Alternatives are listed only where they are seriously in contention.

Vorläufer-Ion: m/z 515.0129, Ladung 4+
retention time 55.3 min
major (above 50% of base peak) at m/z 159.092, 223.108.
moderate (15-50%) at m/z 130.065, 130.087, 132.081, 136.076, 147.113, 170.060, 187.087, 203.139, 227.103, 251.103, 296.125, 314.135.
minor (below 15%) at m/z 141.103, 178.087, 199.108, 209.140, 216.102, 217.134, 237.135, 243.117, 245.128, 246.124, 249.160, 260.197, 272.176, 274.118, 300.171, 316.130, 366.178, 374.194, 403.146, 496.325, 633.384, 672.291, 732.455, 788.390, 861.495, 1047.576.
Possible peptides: {"SYFPESWLWEVHHVLK": 0.99}
Calculated monoisotopic mass: 2056.0207 Da; Intensity explained: 74%; Cleavages seen: 8 of 15; Species: Equus caballus; Order not shown by the fragments: S1-Y2, F3-L8, H13-V14
Ions assigned:
130.087	y1-NH3
136.076	imm Y
147.113	y1
159.092	imm W
199.108	internal PE-CO
209.140	internal VH-CO
217.134	internal FP-CO
223.108	a2
227.103	internal PE
237.135	internal VH
245.128	internal FP
246.124	internal SW-CO
251.103	b2
260.197	y2
272.176	internal WL-CO
274.118	internal SW
296.125	internal PES-H2O
300.171	internal WL
314.135	internal PES
316.130	internal WE
366.178	internal EVH
374.194	internal VHH
496.325	y4
633.384	y5
732.455	y6
861.495	y7
1047.576	y8

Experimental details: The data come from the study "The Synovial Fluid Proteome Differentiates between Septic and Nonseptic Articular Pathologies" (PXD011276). The origin of the sample is Equus caballus. The sample: material: synovial fluid; health: osteochondrosis; extract: ProteoMiner low-abundance protein enrichment, on-bead tryptic digest. Cleaved with trypsin. Note that the instrument was Q Exactive.